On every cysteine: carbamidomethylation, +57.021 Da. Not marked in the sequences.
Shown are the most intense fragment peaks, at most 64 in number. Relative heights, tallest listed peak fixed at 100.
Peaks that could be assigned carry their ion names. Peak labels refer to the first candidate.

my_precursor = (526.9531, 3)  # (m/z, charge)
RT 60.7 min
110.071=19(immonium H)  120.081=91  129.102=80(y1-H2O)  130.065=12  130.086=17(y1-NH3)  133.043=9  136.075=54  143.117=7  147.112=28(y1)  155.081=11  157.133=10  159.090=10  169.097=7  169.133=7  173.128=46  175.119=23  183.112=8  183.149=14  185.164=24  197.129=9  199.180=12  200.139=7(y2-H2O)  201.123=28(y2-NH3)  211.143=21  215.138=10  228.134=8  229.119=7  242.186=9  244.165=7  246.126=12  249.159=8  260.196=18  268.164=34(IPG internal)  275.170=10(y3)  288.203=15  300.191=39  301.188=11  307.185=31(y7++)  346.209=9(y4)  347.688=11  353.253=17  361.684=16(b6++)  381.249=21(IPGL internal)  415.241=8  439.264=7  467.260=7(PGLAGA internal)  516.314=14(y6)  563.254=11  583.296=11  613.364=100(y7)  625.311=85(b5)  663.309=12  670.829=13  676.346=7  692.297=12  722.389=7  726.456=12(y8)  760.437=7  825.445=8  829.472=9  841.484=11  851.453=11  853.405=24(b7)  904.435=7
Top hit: IHLM(+15.99)NPMIPGLAGAK
Certainty: near certain
Runners-up: n/a
Modifications: oxidation on M4 | Chemical formula: C70H119N19O18S2 | Share of listed intensity explained: 44% | Cleavages seen: 8 of 14 | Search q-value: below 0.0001

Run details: The sample was prepared from Nasonia vitripennis. The peptides come from proteins digested with trypsin. What were the spectra measured on? Q Exactive HF.